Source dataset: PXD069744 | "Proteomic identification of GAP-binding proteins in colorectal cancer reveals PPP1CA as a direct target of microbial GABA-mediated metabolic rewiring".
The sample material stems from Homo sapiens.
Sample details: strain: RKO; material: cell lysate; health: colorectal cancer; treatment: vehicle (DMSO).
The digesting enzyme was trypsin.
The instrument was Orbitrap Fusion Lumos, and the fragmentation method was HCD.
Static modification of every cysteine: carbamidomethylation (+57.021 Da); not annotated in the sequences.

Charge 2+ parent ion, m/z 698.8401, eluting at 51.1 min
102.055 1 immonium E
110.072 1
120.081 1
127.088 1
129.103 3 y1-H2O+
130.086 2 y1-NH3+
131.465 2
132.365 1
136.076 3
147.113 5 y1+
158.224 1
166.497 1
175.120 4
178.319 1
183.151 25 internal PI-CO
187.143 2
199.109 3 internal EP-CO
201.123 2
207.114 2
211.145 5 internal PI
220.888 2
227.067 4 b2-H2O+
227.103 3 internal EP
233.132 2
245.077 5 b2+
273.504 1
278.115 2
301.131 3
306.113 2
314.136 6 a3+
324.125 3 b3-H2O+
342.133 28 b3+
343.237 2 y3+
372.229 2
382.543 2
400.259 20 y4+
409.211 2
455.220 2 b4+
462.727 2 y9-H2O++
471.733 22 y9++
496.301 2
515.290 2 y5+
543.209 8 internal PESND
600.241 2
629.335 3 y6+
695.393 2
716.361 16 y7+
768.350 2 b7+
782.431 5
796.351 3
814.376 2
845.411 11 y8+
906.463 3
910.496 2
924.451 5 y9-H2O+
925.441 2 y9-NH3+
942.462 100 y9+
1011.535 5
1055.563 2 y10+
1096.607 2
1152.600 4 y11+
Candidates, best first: {"[Formyl]-SEPIPESNDGPVK": 0.90}
Modifications: formylation on the N-terminus | Molecular formula: C59H93N15O24 | Mass error: +9.9 ppm | Matched intensity: 82% | Bonds covered: 10 of 12 | Protein: Protein disulfide-isomerase A3 (PDIA3, P30101) | Species: Homo sapiens